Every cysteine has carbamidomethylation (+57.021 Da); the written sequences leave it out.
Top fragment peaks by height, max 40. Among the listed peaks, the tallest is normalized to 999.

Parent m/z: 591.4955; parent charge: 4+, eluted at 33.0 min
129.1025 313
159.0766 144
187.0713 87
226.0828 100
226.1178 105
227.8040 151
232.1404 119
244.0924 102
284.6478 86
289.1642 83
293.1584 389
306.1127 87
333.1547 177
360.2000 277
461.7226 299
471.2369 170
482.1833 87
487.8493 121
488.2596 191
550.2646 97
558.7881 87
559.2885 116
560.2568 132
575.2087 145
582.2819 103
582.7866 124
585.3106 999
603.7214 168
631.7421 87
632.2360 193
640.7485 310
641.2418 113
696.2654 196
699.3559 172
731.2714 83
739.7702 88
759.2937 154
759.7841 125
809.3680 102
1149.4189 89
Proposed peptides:
1) GEGDHNHDTGEGGQSGENPQQGR	very strong
Modified residues: none
Calculated monoisotopic mass: 2361.9555 Da
Precursor mass error: -1.1 ppm
Explained intensity: 63%
Bonds covered: 13 of 22
Protein: Spermine oxidase (Smox, Q99K82)
Residues: 282-304
Taxon: Mus musculus
Stretches of unproven order: G1-E2, D4-T9, G10-E11, G16-E17, G22-R23
Fragment matches: 232.1404 y2 | 360.2000 y3 | 488.2596 y4 | 585.3106 y5 | 293.1584 y5²⁺ | 699.3559 y6 | 187.0713 b2 | 244.0924 b3 | 482.1833 b9²⁺ | 1149.4189 b11 | 575.2087 b11²⁺ | 603.7214 b12²⁺ | 632.2360 b13²⁺ | 696.2654 b14²⁺ | 739.7702 b15²⁺ | 471.2369 y4-NH3 | 284.6478 y5-NH3²⁺ | 226.0828 b3-H2O | 731.2714 b15-NH3²⁺ | 759.2937 b16-H2O²⁺ | 759.7841 b16-NH3²⁺ | 159.0766 a2 | 226.1178 internal PQ

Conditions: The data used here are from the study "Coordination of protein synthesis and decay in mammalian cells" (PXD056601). Sample species: Mus musculus. Peptides were produced with trypsin as the protease. For these measurements the instrument was Orbitrap Exploris 480 and fragmentation was done by HCD.